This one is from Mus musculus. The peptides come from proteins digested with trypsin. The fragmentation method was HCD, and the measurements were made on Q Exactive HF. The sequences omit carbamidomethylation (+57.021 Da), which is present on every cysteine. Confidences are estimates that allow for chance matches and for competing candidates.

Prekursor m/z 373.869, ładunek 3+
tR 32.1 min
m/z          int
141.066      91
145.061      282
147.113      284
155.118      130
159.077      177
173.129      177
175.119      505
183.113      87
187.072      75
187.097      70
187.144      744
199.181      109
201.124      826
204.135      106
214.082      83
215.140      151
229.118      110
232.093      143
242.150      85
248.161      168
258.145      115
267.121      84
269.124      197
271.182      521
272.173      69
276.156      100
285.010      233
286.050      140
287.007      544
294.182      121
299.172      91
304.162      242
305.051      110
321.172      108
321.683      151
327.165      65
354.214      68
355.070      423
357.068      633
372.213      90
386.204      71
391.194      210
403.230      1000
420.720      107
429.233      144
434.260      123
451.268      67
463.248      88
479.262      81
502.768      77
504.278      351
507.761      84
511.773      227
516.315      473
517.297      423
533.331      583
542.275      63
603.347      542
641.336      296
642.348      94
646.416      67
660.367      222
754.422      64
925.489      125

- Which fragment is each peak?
  175.119 = y1+; 187.097 = y3-H2O++; 304.162 = y2+; 321.172 = y5++; 391.194 = y3+; 451.268 = a5+; 463.248 = y8++; 479.262 = b5+; 502.768 = y9-H2O++; 504.278 = y4+; 511.773 = y9++; 641.336 = y5+; 754.422 = y6+; 925.489 = y8+

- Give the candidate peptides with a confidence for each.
  PPGNLHLSER (99%)

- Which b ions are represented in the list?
  b5.

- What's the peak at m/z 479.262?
  At m/z 479.262 the ion is b5+, which denotes the first 5 residues (PPGNL), charge 1+.

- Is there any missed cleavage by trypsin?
  No, none.